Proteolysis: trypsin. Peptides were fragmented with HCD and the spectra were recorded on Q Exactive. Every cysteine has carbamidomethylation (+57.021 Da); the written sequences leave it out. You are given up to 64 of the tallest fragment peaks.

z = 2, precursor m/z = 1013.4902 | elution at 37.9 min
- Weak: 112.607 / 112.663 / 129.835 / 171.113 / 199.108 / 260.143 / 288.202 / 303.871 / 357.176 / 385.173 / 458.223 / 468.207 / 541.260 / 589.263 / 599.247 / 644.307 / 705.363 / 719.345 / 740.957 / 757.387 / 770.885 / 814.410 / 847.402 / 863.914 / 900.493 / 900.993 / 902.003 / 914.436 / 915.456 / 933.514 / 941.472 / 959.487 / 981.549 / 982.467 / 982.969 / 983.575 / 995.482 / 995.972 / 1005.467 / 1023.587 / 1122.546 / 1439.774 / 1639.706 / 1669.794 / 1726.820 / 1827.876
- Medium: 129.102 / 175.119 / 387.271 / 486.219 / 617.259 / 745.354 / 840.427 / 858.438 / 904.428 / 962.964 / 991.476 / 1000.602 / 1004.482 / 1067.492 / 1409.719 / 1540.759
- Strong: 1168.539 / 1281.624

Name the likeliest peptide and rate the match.
TPTGEMKITYGQCGDVLR 99%

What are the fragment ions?
  171.113 a2
  175.119 y1
  199.108 b2
  260.143 int MK
  288.202 y2
  357.176 b4
  385.173 int PTGE
  387.271 y3
  458.223 a5
  468.207 b5-H2O
  486.219 b5
  589.263 a6
  599.247 b6-H2O
  617.259 b6
  644.307 int PTGEMK
  705.363 y12(2+)
  719.345 y6
  745.354 b7
  770.885 y13(2+)
  840.427 b8-H2O
  847.402 y7
  858.438 b8
  863.914 y15(2+)
  904.428 y8
  914.436 y16(2+)
  941.472 b9-H2O
  959.487 b9
  962.964 y17(2+)
  1004.482 precursor-H2O(2+)
  1067.492 y9
  1122.546 b10
  1168.539 y10
  1281.624 y11
  1409.719 y12
  1540.759 y13
  1639.706 b15
  1669.794 y14
  1726.820 y15
  1827.876 y16

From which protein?
Myosin light chain 4 (MYL4, P12829), residues 66 to 83.

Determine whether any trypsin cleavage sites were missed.
Cleavage was missed after K7, for a total of 1.

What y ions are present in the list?
y1, y2, y3, y6, y7, y8, y9, y10, y11, y12, y13, y14, y15, y16 and y17.

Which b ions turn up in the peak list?
b2, b4, b5, b6, b7, b8, b9, b10 and b15.